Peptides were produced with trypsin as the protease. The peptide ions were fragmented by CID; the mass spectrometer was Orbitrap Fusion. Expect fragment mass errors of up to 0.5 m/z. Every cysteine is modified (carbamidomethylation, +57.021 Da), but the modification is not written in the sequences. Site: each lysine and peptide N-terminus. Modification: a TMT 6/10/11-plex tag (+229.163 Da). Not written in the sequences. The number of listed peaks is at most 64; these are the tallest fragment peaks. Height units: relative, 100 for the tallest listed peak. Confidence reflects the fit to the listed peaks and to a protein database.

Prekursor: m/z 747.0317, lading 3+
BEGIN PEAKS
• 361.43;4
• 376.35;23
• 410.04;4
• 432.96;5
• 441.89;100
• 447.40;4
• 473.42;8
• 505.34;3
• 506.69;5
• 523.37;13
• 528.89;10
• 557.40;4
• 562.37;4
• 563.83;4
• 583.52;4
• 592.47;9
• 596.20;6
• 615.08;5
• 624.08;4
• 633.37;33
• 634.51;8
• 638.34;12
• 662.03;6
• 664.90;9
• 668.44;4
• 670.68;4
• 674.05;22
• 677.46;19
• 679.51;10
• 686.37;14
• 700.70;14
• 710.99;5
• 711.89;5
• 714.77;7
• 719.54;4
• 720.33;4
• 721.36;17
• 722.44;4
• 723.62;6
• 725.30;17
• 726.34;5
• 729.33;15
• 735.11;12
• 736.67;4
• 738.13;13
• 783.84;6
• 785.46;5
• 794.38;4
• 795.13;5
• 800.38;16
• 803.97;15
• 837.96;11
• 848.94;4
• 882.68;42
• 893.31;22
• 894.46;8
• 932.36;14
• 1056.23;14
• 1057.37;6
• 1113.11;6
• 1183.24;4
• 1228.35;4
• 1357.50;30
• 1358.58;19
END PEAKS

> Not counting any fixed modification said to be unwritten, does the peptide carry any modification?
Reportable modification: yes; oxidation on M13.

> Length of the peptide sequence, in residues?
Its length is 16 residues.

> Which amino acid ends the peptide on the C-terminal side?
Lysine (K)

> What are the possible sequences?
AGGFAPYYGDEPM[Oxidation]DFK, 0.99

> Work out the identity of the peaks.
y1	376.35
y5^2+	441.89
y2-H2O	505.34
y2	523.37
b8^2+	528.89
b9^2+	557.40
b4	562.37
y7^2+	563.83
y8^2+	592.47
b5	633.37
b5 13C	634.51
y3	638.34
y9-H2O^2+	664.90
y9^2+	674.05
b11^2+	679.51
y4	785.46
y11^2+	803.97
y5	882.68
b7	893.31
b7 13C	894.46
b15^2+ or y14-H2O^2+	932.36
b11	1357.50
b11 13C	1358.58

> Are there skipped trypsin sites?
Zero.

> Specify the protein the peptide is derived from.
Collagen alpha-1(III) chain (COL3A1, P02461), residues 1213 to 1228.

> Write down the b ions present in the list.
b4, b5, b7, b8, b9 and b11.